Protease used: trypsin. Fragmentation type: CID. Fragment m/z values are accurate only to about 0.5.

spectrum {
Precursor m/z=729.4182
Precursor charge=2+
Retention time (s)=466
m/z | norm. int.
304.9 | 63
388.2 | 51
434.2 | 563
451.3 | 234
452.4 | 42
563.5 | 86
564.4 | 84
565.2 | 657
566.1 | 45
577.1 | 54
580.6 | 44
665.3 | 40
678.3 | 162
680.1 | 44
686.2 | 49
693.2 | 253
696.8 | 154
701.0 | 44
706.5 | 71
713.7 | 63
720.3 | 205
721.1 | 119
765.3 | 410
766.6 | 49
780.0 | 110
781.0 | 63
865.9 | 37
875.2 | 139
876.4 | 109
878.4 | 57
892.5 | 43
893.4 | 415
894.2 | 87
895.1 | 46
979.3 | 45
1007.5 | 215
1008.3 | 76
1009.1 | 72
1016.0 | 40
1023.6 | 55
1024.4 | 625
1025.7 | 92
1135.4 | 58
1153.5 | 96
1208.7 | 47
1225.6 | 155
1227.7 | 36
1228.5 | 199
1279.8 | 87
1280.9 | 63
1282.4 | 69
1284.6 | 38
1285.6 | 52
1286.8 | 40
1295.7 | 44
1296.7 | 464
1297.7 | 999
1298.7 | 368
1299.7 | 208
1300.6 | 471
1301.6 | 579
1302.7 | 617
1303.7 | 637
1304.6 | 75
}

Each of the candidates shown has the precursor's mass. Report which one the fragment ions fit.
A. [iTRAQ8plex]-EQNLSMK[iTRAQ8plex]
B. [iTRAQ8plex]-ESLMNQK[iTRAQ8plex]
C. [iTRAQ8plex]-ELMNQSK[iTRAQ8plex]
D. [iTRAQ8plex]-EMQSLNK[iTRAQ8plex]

[iTRAQ8plex]-EMQSLNK[iTRAQ8plex], candidate D.

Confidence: 95%
Marked peaks: 434.2 b1, 451.3 y1, 452.4 y1 13C, 565.2 y2 or b2, 665.3 a3, 678.3 y3, 693.2 b3, 720.3 parent-H2O^2, 765.3 y4, 893.4 y5 or b5, 1007.5 b6 or y6-NH3, 1024.4 y6